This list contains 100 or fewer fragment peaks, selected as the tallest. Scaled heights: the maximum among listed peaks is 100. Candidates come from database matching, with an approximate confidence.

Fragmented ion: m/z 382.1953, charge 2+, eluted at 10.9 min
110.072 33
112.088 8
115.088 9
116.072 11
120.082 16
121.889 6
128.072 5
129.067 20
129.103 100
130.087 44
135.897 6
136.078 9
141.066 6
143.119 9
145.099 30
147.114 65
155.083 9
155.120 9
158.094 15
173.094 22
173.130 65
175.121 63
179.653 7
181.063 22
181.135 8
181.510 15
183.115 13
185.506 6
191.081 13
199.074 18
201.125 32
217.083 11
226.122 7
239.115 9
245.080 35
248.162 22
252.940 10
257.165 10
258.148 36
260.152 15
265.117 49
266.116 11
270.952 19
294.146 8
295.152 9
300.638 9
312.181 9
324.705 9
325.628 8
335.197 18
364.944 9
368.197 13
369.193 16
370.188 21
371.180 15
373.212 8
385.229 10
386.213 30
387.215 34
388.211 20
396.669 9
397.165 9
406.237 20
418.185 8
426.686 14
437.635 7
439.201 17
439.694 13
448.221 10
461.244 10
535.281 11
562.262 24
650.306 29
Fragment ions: {"129.10": "y1-H2O", "130.09": "y1-NH3", "147.11": "y1", "201.13": "a2", "248.16": "y2", "335.20": "y3", "406.24": "y4", "535.28": "y5", "650.31": "y6"}
Suggested sequence: LDEASTK (secure, 99%)
Modifications: none; Matched intensity: 25%; Backbone bonds with an ion: 6 of 6; Observed mass: 762.376 Da; Stretches of unproven order: none

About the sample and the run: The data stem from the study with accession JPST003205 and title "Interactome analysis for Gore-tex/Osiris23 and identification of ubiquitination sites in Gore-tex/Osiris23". This one is from Drosophila melanogaster. Conditions of this sample: strain: Schneider 2 (S2) cells; material: cultured cells; medium: Sf-900II serum-free medium. Cleavage enzyme: trypsin.